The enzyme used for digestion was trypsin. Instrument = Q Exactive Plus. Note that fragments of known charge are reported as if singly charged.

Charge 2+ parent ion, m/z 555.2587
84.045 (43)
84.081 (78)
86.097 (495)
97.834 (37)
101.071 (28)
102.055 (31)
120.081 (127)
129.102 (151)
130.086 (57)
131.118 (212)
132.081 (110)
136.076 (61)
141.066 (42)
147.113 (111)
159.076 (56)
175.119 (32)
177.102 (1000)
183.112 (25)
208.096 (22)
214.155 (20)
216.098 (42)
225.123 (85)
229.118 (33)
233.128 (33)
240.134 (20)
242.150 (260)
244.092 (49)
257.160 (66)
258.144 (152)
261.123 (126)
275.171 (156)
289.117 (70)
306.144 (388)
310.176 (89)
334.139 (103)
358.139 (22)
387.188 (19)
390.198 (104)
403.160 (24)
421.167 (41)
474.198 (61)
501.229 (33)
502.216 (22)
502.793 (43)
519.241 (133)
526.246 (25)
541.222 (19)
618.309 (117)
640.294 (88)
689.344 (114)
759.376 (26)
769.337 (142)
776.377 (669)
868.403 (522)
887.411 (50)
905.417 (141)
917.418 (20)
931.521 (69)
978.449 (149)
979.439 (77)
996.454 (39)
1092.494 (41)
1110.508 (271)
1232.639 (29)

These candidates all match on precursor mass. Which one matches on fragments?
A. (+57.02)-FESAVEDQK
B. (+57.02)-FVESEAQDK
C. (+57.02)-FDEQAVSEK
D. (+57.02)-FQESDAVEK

(A)

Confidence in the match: 90%
Assigned peaks: y1 147.113, y2 275.171, y3 390.198, y4 519.241, y5 618.309, y6 689.344, y7 776.377, y8 905.417, b2 334.139, b3 421.167, y1-H2O 129.102, y1-NH3 130.086, y2-H2O 257.160, y2-NH3 258.144, y4-H2O 501.229, y4-NH3 502.216, y8-H2O 887.411, b3-H2O 403.160, b4-H2O 474.198, a1 177.102, a2 306.144, int. SA-H2O 141.066, int. SA 159.076, int. DQ-CO 216.098, int. VE 229.118, int. DQ 244.092, int. ESAV 387.188, immonium E-H2O 84.045, immonium K-NH3 84.081, immonium Q 101.071, immonium E 102.055, immonium F 120.081